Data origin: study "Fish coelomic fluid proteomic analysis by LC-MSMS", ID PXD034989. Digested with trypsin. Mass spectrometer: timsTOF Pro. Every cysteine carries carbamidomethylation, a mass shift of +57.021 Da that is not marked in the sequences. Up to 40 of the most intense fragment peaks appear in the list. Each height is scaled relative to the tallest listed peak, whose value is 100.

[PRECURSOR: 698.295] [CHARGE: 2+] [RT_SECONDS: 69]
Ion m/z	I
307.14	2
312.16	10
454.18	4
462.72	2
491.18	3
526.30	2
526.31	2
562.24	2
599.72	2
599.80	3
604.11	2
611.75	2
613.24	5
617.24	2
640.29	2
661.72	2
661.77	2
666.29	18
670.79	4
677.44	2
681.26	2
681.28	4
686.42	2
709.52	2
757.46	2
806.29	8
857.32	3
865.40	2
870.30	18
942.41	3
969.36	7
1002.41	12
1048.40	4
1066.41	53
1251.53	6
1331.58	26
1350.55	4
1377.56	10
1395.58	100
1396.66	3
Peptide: GSGKPVGDEDM[Oxidation]CK, very strong
Modifications: oxidation on M11 | Elemental formula: C54H90N16O23S2 | Monoisotopic mass: 1394.5806 Da | Bond coverage: 6 of 12 | Residues whose order the peaks leave open: G1-S2, G3-K4, G7-D10, C12-K13
Peak annotations:
  307.14 y2
  454.18 y3
  870.30 y7
  969.36 y8
  1066.41 y9
  1251.53 y11
  526.30 b6
  942.41 b10
  806.29 y7-64
  1002.41 y9-64
  1048.40 y9-18
  312.16 b4-18
  666.29 p-64^2
  1395.58 p
  613.24 int PVGDED